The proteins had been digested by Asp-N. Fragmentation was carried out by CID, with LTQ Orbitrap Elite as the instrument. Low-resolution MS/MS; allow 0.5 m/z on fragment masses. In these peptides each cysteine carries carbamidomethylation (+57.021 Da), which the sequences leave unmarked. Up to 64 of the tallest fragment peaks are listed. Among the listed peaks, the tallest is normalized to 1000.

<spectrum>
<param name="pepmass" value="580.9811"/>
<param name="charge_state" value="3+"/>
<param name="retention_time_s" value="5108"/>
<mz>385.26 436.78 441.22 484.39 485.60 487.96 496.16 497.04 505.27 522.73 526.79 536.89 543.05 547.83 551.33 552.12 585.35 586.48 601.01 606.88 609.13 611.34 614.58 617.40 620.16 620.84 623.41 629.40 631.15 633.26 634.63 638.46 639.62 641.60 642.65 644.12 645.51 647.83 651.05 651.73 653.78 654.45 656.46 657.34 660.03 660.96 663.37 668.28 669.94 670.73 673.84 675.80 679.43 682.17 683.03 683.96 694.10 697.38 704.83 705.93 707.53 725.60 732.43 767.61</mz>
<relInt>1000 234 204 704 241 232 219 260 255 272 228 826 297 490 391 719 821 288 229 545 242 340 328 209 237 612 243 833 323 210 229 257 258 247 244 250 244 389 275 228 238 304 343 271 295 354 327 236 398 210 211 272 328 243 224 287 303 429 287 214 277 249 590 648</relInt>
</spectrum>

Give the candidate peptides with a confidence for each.
DPDLKGAPTNFTVPIR (very high, 99%)

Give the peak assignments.
m/z 385.26: y3
m/z 484.39: y4
m/z 585.35: y5
m/z 732.43: y6
m/z 651.05: y12++
m/z 707.53: y13++
m/z 441.22: b4
m/z 697.38: b7
m/z 505.27: b10++
m/z 629.40: b12++
m/z 586.48: y5 isotope

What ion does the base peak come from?
The m/z 385.26 peak is y3, meaning the last 3 residues (PIR), charge 1+.